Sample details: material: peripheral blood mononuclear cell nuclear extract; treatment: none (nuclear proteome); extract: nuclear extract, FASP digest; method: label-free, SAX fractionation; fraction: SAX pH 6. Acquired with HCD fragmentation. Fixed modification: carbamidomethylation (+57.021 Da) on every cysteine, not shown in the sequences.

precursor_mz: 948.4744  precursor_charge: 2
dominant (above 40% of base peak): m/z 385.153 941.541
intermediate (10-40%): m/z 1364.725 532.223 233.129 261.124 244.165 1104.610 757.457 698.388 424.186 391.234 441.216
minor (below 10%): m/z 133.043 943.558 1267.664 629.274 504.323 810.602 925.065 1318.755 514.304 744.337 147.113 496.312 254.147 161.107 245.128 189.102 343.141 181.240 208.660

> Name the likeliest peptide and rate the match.
(-17.03)-QLCFPYYPSPGVLFPK
Assignment confidence: 99%

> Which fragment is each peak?
385.15 is b3, 941.54 is y9, 1364.73 is y12, 532.22 is b4, 233.13 is internal PY-CO, 261.12 is internal PY, 244.17 is y2, 1104.61 is y10, 757.46 is y7, 424.19 is internal PYY, 391.23 is y3, 133.04 is imm. C(cam), 1267.66 is y11, 629.27 is b5, 504.32 is y4, 514.30 is internal PGVLF, 147.11 is y1, 245.13 is internal FP

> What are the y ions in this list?
y1, y2, y3, y4, y7, y9, y10, y11 and y12.